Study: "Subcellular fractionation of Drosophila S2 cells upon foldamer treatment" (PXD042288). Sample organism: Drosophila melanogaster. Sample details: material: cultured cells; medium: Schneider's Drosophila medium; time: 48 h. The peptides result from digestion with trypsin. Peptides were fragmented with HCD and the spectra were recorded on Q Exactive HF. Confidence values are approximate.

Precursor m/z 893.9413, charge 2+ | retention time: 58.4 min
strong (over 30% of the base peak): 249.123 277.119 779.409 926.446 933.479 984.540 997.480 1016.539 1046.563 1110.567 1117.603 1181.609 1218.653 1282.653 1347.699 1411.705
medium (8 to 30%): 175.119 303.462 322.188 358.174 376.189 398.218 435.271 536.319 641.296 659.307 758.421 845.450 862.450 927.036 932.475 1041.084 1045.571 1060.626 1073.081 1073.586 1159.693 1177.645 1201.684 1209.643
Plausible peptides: {"EFVETALAM[Oxidation]NETLFR": "99%"}
Mods: oxidation on M9
Molecular formula: C79H123N19O26S
Calculated mass: 1785.8607 Da
Explained intensity: 71%
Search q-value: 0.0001
Organism: Drosophila melanogaster
Fragment ions: y1 = 175.119, a2 = 249.123, b2 = 277.119, y2 = 322.188, b3-H2O = 358.174, b3 = 376.189, y3 = 435.271, y4 = 536.319, b6-H2O = 659.307, y6 = 779.409, y7-CH4SO = 862.450, y7 = 926.446, y8-CH4SO = 933.479, y8 = 997.480, y9-CH4SO = 1046.563, y9 = 1110.567, y10-CH4SO = 1117.603, y10 = 1181.609, y11-CH4SO = 1218.653, y11 = 1282.653, y12-CH4SO = 1347.699, y12 = 1411.705